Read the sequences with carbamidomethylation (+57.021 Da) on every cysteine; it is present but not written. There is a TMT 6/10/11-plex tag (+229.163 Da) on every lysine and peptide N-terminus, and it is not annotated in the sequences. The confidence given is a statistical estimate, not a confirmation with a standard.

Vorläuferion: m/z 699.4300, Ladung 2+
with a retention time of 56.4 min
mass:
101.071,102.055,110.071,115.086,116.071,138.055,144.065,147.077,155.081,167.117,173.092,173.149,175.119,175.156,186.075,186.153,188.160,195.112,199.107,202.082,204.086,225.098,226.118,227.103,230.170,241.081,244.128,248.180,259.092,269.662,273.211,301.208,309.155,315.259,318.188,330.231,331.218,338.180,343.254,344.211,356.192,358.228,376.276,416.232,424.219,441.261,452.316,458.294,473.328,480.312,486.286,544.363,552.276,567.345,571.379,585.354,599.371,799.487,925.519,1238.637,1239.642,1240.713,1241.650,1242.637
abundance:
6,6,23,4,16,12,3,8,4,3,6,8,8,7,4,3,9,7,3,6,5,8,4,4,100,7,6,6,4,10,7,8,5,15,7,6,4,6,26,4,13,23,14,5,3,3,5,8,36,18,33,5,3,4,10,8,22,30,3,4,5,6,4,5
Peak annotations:
| m/z | ion |
|---|---|
| 101.071 | imm(Q) |
| 230.170 | whole tag |
| 330.231 | a1 |
| 358.228 | b1 |
| 376.276 | y1 |
| 424.219 | internal PGTAP |
| 458.294 | a2 |
| 473.328 | y2 |
| 486.286 | b2 |
| 544.363 | y3 |
| 571.379 | a3 |
| 599.371 | b3 |
| 799.487 | y6 |
Proposed peptide: QQIPGTAPK (0.90) / QQLPGTAPK (0.05)
Modifications: only the fixed ones | Elemental formula: C57[13C]8H110N14[15N]2O17 | Precursor mass error: +0.8 ppm | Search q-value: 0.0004 | Measured neutral mass: 1396.845 Da | Residues the ladder does not order: P4-T6

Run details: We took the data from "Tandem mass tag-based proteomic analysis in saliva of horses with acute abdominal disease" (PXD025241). The origin of the sample is Equus caballus. Sample details: material: saliva; mixed conditions: acute abdominal disease and healthy horses with pooled internal standard. Digested with trypsin. Instrument = Q Exactive Plus.